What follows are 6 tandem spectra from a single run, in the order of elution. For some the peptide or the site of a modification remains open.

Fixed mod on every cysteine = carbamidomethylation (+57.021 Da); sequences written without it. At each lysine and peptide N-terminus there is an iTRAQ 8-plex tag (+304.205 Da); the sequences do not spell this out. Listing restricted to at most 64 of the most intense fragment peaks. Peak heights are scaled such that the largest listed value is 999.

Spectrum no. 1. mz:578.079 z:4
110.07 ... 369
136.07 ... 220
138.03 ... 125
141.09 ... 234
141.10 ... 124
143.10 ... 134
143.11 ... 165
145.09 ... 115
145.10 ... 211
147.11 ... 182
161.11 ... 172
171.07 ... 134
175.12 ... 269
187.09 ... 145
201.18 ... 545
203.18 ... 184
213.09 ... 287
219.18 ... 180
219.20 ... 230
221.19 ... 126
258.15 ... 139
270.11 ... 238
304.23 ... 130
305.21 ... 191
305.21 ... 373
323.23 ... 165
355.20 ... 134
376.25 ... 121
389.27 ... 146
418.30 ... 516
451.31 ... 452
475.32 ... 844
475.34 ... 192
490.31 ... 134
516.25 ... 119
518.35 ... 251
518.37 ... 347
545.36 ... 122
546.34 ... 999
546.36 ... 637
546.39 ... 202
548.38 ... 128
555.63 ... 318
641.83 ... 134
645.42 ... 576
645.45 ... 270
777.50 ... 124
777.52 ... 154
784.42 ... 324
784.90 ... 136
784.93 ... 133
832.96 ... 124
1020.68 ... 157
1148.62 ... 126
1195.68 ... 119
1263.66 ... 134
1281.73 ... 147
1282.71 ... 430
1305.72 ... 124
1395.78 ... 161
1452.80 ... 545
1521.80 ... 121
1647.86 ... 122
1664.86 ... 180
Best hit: IGAVPN(+0.98)GLSTDSDVAKR (prob. 0.85); or something else (prob. 0.15)
Calculated monoisotopic mass: 2308.2848 Da
Intensity explained: 38%
Bonds covered: 11 of 16
Fragment ions:
110.07 ... 369 = ?
136.07 ... 220 = ?
138.03 ... 125 = ?
141.09 ... 234 = ?
141.10 ... 124 = ?
143.10 ... 134 = ?
143.11 ... 165 = ?
145.09 ... 115 = ?
145.10 ... 211 = ?
147.11 ... 182 = ?
161.11 ... 172 = ?
171.07 ... 134 = ?
175.12 ... 269 = y1
187.09 ... 145 = ?
201.18 ... 545 = ?
203.18 ... 184 = ?
213.09 ... 287 = ?
219.18 ... 180 = ?
219.20 ... 230 = ?
221.19 ... 126 = ?
258.15 ... 139 = ?
270.11 ... 238 = internal-PN(+0.98)G
304.23 ... 130 = ?
305.21 ... 191 = ?
305.21 ... 373 = ?
323.23 ... 165 = ?
355.20 ... 134 = ?
376.25 ... 121 = ?
389.27 ... 146 = y4²⁺
418.30 ... 516 = b1
451.31 ... 452 = ?
475.32 ... 844 = b2
475.34 ... 192 = ?
490.31 ... 134 = ?
516.25 ... 119 = ?
518.35 ... 251 = ?
518.37 ... 347 = a3
545.36 ... 122 = ?
546.34 ... 999 = ?
546.36 ... 637 = b3
546.39 ... 202 = ?
548.38 ... 128 = ?
555.63 ... 318 = y13³⁺
641.83 ... 134 = ?
645.42 ... 576 = b4
645.45 ... 270 = ?
777.50 ... 124 = ?
777.52 ... 154 = y4
784.42 ... 324 = y12²⁺
784.90 ... 136 = ?
784.93 ... 133 = ?
832.96 ... 124 = ?
1020.68 ... 157 = ?
1148.62 ... 126 = ?
1195.68 ... 119 = y8
1263.66 ... 134 = ?
1281.73 ... 147 = ?
1282.71 ... 430 = y9
1305.72 ... 124 = ?
1395.78 ... 161 = y10
1452.80 ... 545 = y11
1521.80 ... 121 = ?
1647.86 ... 122 = y13-NH3
1664.86 ... 180 = y13

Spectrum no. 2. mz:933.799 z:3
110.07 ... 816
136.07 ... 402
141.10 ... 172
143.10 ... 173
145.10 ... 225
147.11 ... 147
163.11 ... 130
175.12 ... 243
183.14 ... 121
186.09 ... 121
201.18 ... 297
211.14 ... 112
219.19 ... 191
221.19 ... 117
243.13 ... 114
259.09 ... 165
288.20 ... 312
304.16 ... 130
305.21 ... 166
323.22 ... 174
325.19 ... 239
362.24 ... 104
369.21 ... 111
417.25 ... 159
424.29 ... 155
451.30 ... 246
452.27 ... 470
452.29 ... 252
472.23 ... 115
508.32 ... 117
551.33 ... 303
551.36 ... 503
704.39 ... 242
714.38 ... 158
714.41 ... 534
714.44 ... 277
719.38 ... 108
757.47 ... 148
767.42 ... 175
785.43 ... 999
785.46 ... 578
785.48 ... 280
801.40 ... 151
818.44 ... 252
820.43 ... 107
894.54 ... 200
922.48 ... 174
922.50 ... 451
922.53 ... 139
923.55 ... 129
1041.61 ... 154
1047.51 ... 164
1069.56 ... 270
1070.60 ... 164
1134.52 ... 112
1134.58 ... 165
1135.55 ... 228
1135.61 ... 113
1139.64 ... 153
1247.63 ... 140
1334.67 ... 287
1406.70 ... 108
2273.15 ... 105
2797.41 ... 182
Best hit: FVYAHFPIN(+0.98)ASISNN(+0.98)NSSIEIR (prob. 0.65); or FVYAHFPIN(+0.98)ASISN(+0.98)NNSSIEIR (prob. 0.10); or FVYAHFPINASISN(+0.98)NNSSIEIR as its M+1 isotope (prob. 0.10)
Fragment ions, assuming the first:
110.07 ... 816 = Imm-H
136.07 ... 402 = ?
141.10 ... 172 = ?
143.10 ... 173 = ?
145.10 ... 225 = ?
147.11 ... 147 = ?
163.11 ... 130 = ?
175.12 ... 243 = y1
183.14 ... 121 = ?
186.09 ... 121 = ?
201.18 ... 297 = ?
211.14 ... 112 = internal-PI
219.19 ... 191 = ?
221.19 ... 117 = ?
243.13 ... 114 = internal-IE
259.09 ... 165 = ?
288.20 ... 312 = y2
304.16 ... 130 = ?
305.21 ... 166 = ?
323.22 ... 174 = ?
325.19 ... 239 = ?
362.24 ... 104 = ?
369.21 ... 111 = ?
417.25 ... 159 = y3
424.29 ... 155 = a1
451.30 ... 246 = ?
452.27 ... 470 = ?
452.29 ... 252 = b1
472.23 ... 115 = ?
508.32 ... 117 = ?
551.33 ... 303 = ?
551.36 ... 503 = b2
704.39 ... 242 = y6
714.38 ... 158 = ?
714.41 ... 534 = b3
714.44 ... 277 = ?
719.38 ... 108 = ?
757.47 ... 148 = ?
767.42 ... 175 = ?
785.43 ... 999 = ?
785.46 ... 578 = b4
785.48 ... 280 = ?
801.40 ... 151 = y7-NH3
818.44 ... 252 = y7
820.43 ... 107 = ?
894.54 ... 200 = ?
922.48 ... 174 = ?
922.50 ... 451 = b5
922.53 ... 139 = ?
923.55 ... 129 = ?
1041.61 ... 154 = ?
1047.51 ... 164 = y9
1069.56 ... 270 = b6
1070.60 ... 164 = ?
1134.52 ... 112 = y10
1134.58 ... 165 = ?
1135.55 ... 228 = b18²⁺
1135.61 ... 113 = ?
1139.64 ... 153 = ?
1247.63 ... 140 = y11
1334.67 ... 287 = y12
1406.70 ... 108 = ?
2273.15 ... 105 = ?
2797.41 ... 182 = ?

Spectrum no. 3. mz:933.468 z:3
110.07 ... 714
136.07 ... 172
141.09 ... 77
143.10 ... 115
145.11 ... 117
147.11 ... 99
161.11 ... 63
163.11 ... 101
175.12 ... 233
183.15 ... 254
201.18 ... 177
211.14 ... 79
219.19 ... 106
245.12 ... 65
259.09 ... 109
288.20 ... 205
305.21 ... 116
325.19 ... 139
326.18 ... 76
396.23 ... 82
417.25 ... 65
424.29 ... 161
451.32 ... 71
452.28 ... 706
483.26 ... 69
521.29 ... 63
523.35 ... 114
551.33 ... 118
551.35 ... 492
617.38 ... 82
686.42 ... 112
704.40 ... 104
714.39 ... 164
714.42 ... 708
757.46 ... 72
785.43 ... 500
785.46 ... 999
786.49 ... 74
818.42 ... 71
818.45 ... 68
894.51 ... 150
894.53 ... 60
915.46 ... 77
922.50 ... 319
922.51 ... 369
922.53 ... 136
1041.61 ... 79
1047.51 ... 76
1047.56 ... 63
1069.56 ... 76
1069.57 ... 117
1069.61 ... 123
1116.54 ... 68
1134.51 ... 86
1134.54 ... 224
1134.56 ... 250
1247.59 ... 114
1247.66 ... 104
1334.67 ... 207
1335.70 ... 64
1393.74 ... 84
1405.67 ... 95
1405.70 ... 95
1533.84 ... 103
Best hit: FVYAHFPINASISN(+0.98)NNSSIEIR (prob. 0.75); or FVYAHFPINASISNN(+0.98)NSSIEIR (prob. 0.20)
Too few site-determining ions to place the modification firmly.
Fragment ions, assuming the first:
110.07 ... 714 = Imm-H
136.07 ... 172 = Imm-Y
141.09 ... 77 = ?
143.10 ... 115 = ?
145.11 ... 117 = ?
147.11 ... 99 = ?
161.11 ... 63 = ?
163.11 ... 101 = ?
175.12 ... 233 = y1
183.15 ... 254 = ?
201.18 ... 177 = ?
211.14 ... 79 = ?
219.19 ... 106 = ?
245.12 ... 65 = ?
259.09 ... 109 = ?
288.20 ... 205 = y2
305.21 ... 116 = ?
325.19 ... 139 = internal-PIN
326.18 ... 76 = ?
396.23 ... 82 = internal-PINA
417.25 ... 65 = y3
424.29 ... 161 = a1
451.32 ... 71 = ?
452.28 ... 706 = b1
483.26 ... 69 = internal-PINAS
521.29 ... 63 = ?
523.35 ... 114 = a2
551.33 ... 118 = ?
551.35 ... 492 = b2
617.38 ... 82 = ?
686.42 ... 112 = a3
704.40 ... 104 = y6
714.39 ... 164 = ?
714.42 ... 708 = b3
757.46 ... 72 = a4
785.43 ... 500 = ?
785.46 ... 999 = b4
786.49 ... 74 = ?
818.42 ... 71 = ?
818.45 ... 68 = y7
894.51 ... 150 = a5
894.53 ... 60 = ?
915.46 ... 77 = y8-NH3
922.50 ... 319 = ?
922.51 ... 369 = b5
922.53 ... 136 = ?
1041.61 ... 79 = ?
1047.51 ... 76 = y9
1047.56 ... 63 = ?
1069.56 ... 76 = ?
1069.57 ... 117 = b6
1069.61 ... 123 = ?
1116.54 ... 68 = y10-H2O
1134.51 ... 86 = ?
1134.54 ... 224 = y10
1134.56 ... 250 = ?
1247.59 ... 114 = ?
1247.66 ... 104 = ?
1334.67 ... 207 = y12
1335.70 ... 64 = ?
1393.74 ... 84 = b9
1405.67 ... 95 = ?
1405.70 ... 95 = y13
1533.84 ... 103 = b11-H2O

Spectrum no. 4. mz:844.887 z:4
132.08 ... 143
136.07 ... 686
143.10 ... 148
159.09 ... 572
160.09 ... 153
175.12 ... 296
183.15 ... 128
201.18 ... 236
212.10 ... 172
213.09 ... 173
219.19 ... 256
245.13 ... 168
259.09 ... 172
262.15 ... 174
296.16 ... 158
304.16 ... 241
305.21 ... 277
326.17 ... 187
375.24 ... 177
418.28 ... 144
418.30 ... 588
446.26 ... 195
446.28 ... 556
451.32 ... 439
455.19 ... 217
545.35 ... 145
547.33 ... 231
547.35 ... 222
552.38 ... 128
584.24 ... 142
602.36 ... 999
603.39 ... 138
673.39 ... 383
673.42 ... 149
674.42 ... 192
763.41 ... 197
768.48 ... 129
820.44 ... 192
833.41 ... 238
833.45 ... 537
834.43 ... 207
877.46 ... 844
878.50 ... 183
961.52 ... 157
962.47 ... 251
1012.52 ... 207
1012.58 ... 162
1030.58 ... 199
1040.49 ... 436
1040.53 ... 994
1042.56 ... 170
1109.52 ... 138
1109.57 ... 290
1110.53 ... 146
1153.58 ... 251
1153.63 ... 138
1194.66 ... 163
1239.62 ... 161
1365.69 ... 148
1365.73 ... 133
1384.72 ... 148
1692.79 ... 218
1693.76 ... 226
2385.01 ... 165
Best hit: IESEGGYIETWNPN(+0.98)N(+0.98)QEFECAGVALSR (prob. 0.20); or LESEGGYIETWNPN(+0.98)N(+0.98)QEFECAGVALSR (prob. 0.15); or IESEGGYIETWNPNN(+0.98)QEFECAGVALSR as its M+1 isotope (prob. 0.15); or IESEGGYIETWNPN(+0.98)NQEFECAGVALSR as its M+1 isotope (prob. 0.15); or something else (prob. 0.35)
Fragment ions, assuming the first:
132.08 ... 143 = ?
136.07 ... 686 = Imm-Y
143.10 ... 148 = ?
159.09 ... 572 = Imm-W
160.09 ... 153 = ?
175.12 ... 296 = y1
183.15 ... 128 = ?
201.18 ... 236 = ?
212.10 ... 172 = internal-NP
213.09 ... 173 = internal-PN(+0.98)
219.19 ... 256 = ?
245.13 ... 168 = y2-NH3
259.09 ... 172 = ?
262.15 ... 174 = ?
296.16 ... 158 = ?
304.16 ... 241 = ?
305.21 ... 277 = ?
326.17 ... 187 = ?
375.24 ... 177 = y3
418.28 ... 144 = ?
418.30 ... 588 = b1
446.26 ... 195 = ?
446.28 ... 556 = ?
451.32 ... 439 = ?
455.19 ... 217 = ?
545.35 ... 145 = ?
547.33 ... 231 = b2
547.35 ... 222 = ?
552.38 ... 128 = ?
584.24 ... 142 = ?
602.36 ... 999 = y6
603.39 ... 138 = ?
673.39 ... 383 = y7
673.42 ... 149 = ?
674.42 ... 192 = ?
763.41 ... 197 = b4
768.48 ... 129 = ?
820.44 ... 192 = b5
833.41 ... 238 = ?
833.45 ... 537 = ?
834.43 ... 207 = ?
877.46 ... 844 = b6
878.50 ... 183 = ?
961.52 ... 157 = ?
962.47 ... 251 = y9
1012.52 ... 207 = a7
1012.58 ... 162 = ?
1030.58 ... 199 = ?
1040.49 ... 436 = ?
1040.53 ... 994 = b7
1042.56 ... 170 = ?
1109.52 ... 138 = y10
1109.57 ... 290 = ?
1110.53 ... 146 = y10 isotope
1153.58 ... 251 = b8
1153.63 ... 138 = ?
1194.66 ... 163 = ?
1239.62 ... 161 = ?
1365.69 ... 148 = b10-H2O
1365.73 ... 133 = ?
1384.72 ... 148 = ?
1692.79 ... 218 = ?
1693.76 ... 226 = y15
2385.01 ... 165 = ?

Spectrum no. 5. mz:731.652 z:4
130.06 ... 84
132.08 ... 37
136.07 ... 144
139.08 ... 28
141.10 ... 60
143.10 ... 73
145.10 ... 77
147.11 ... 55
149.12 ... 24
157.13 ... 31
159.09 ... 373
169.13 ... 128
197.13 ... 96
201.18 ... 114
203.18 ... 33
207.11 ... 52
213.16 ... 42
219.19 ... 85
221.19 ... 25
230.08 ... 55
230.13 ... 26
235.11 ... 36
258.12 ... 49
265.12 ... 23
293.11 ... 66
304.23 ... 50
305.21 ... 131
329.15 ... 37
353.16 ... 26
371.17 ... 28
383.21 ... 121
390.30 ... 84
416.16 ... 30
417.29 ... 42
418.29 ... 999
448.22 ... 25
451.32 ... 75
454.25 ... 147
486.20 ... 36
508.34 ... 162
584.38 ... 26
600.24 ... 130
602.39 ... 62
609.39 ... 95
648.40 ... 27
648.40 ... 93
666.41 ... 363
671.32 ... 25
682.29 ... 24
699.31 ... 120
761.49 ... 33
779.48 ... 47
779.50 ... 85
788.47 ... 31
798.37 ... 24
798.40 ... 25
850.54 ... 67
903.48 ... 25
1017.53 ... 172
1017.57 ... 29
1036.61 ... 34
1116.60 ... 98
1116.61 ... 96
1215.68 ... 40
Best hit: IPSWN(+0.98)NVVLAYEPVWAIGTGK (prob. 0.75); or IPSWNN(+0.98)VVLAYEPVWAIGTGK (prob. 0.20)
Too few site-determining ions to place the modification firmly.
Fragment ions, assuming the first:
130.06 ... 84 = ?
132.08 ... 37 = ?
136.07 ... 144 = Imm-Y
139.08 ... 28 = ?
141.10 ... 60 = ?
143.10 ... 73 = ?
145.10 ... 77 = ?
147.11 ... 55 = ?
149.12 ... 24 = ?
157.13 ... 31 = ?
159.09 ... 373 = Imm-W
169.13 ... 128 = internal-PV-CO
197.13 ... 96 = internal-PV
201.18 ... 114 = ?
203.18 ... 33 = ?
207.11 ... 52 = internal-AY-CO
213.16 ... 42 = internal-VL
219.19 ... 85 = ?
221.19 ... 25 = ?
230.08 ... 55 = internal-N(+0.98)N
230.13 ... 26 = internal-WA-CO
235.11 ... 36 = internal-AY
258.12 ... 49 = internal-WA
265.12 ... 23 = internal-YE-CO
293.11 ... 66 = internal-YE
304.23 ... 50 = ?
305.21 ... 131 = ?
329.15 ... 37 = internal-N(+0.98)NV
353.16 ... 26 = internal-PSW-H2O
371.17 ... 28 = internal-PSW
383.21 ... 121 = internal-PVW
390.30 ... 84 = a1
416.16 ... 30 = internal-WN(+0.98)N
417.29 ... 42 = ?
418.29 ... 999 = b1
448.22 ... 25 = ?
451.32 ... 75 = y1
454.25 ... 147 = internal-PVWA
486.20 ... 36 = internal-PSWN(+0.98)
508.34 ... 162 = y2
584.38 ... 26 = b3-H2O
600.24 ... 130 = internal-PSWN(+0.98)N
602.39 ... 62 = b3
609.39 ... 95 = y3
648.40 ... 27 = y4-H2O
648.40 ... 93 = ?
666.41 ... 363 = y4
671.32 ... 25 = ?
682.29 ... 24 = ?
699.31 ... 120 = internal-PSWN(+0.98)NV
761.49 ... 33 = y5-H2O
779.48 ... 47 = ?
779.50 ... 85 = y5
788.47 ... 31 = b4
798.37 ... 24 = ?
798.40 ... 25 = ?
850.54 ... 67 = y6
903.48 ... 25 = b5
1017.53 ... 172 = b6
1017.57 ... 29 = ?
1036.61 ... 34 = y7
1116.60 ... 98 = b7
1116.61 ... 96 = ?
1215.68 ... 40 = b8

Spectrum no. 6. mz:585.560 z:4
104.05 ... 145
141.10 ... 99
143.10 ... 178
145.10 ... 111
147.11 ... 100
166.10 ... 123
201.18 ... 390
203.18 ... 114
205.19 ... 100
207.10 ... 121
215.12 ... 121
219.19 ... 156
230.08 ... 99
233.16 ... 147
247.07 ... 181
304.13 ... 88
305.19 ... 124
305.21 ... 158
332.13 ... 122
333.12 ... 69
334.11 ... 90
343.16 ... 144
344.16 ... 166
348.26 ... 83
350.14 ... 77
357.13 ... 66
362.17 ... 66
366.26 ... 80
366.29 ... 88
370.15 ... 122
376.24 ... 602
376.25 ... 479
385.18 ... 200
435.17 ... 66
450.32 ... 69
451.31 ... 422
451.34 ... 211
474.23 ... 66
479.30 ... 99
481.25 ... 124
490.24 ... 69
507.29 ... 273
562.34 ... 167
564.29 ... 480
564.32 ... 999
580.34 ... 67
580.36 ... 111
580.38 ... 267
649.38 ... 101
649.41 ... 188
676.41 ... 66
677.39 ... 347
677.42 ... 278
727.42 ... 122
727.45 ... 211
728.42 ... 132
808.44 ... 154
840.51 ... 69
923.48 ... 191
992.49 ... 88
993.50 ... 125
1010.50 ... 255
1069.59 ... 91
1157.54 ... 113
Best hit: AMGIMN(+0.98)SFINDIFEK (prob. 0.95)
Calculated monoisotopic mass: 2338.2163 Da
Intensity explained: 42%
Bonds covered: 13 of 14
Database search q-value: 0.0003
Fragment ions:
104.05 ... 145 = Imm-M
141.10 ... 99 = ?
143.10 ... 178 = ?
145.10 ... 111 = ?
147.11 ... 100 = ?
166.10 ... 123 = ?
201.18 ... 390 = ?
203.18 ... 114 = ?
205.19 ... 100 = ?
207.10 ... 121 = ?
215.12 ... 121 = ?
219.19 ... 156 = ?
230.08 ... 99 = ?
233.16 ... 147 = ?
247.07 ... 181 = ?
304.13 ... 88 = ?
305.19 ... 124 = ?
305.21 ... 158 = ?
332.13 ... 122 = internal-N(+0.98)SF-H2O
333.12 ... 69 = ?
334.11 ... 90 = internal-MN(+0.98)S
343.16 ... 144 = internal-IND
344.16 ... 166 = ?
348.26 ... 83 = a1
350.14 ... 77 = internal-N(+0.98)SF
357.13 ... 66 = ?
362.17 ... 66 = ?
366.26 ... 80 = ?
366.29 ... 88 = ?
370.15 ... 122 = ?
376.24 ... 602 = ?
376.25 ... 479 = b1
385.18 ... 200 = ?
435.17 ... 66 = ?
450.32 ... 69 = ?
451.31 ... 422 = y1
451.34 ... 211 = ?
474.23 ... 66 = ?
479.30 ... 99 = a2
481.25 ... 124 = ?
490.24 ... 69 = ?
507.29 ... 273 = b2
562.34 ... 167 = y2-H2O
564.29 ... 480 = ?
564.32 ... 999 = b3
580.34 ... 67 = ?
580.36 ... 111 = y2
580.38 ... 267 = ?
649.38 ... 101 = ?
649.41 ... 188 = ?
676.41 ... 66 = ?
677.39 ... 347 = b4
677.42 ... 278 = ?
727.42 ... 122 = y3
727.45 ... 211 = ?
728.42 ... 132 = ?
808.44 ... 154 = b5
840.51 ... 69 = y4
923.48 ... 191 = b6
992.49 ... 88 = b7-H2O
993.50 ... 125 = ?
1010.50 ... 255 = b7
1069.59 ... 91 = y6
1157.54 ... 113 = b8

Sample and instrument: The sample is from Arachis hypogaea. Sample conditions: run type: fraction series; material: shell; extract: high-pH reversed-phase peptide fraction; itraq channels: mixed treatment conditions. The sample was digested using trypsin. Instrument for these spectra: TripleTOF 5600.